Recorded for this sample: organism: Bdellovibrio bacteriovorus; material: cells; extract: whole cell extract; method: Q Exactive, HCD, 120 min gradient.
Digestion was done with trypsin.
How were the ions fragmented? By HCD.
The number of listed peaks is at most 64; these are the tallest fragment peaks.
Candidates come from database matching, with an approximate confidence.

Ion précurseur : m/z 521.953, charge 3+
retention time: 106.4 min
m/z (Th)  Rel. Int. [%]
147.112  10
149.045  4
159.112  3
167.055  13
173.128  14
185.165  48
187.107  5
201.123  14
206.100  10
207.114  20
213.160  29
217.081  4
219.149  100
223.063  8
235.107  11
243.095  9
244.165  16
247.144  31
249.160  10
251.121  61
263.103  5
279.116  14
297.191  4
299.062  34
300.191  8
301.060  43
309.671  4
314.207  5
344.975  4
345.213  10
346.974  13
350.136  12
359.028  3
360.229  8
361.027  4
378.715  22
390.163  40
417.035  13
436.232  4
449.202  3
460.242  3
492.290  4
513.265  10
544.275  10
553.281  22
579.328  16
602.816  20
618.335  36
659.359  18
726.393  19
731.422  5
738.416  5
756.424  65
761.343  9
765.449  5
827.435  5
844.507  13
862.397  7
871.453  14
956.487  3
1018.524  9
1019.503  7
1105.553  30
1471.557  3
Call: FVLVSFDPAKDTPK
Posterior probability: 0.99
Close rivals: n/a
PTMs: none; Chemical formula: C74H114N16O21; Theoretical neutral mass: 1562.8344 Da; Intensity explained: 41%; Bonds covered: 10 of 13; Source protein: Signale peptide (B9G79_06280, A0A1Z3N714); Order not shown by the fragments: F1-V2, P8-K10
Peak annotations:
- 147.112: y1
- 244.165: y2
- 345.213: y3
- 460.242: y4
- 756.424: y7
- 378.715: y7 2+
- 871.453: y8
- 436.232: y8 2+
- 1018.524: y9
- 1105.553: y10
- 553.281: y10 2+
- 602.816: y11 2+
- 247.144: b2
- 360.229: b3
- 738.416: y7-H2O
- 544.275: y10-H2O 2+
- 219.149: a2
- 297.191: internal-PAK
- 300.191: internal-LVS
- 350.136: internal-SFD
- 449.202: internal-VSFD
- 513.265: internal-PAKDT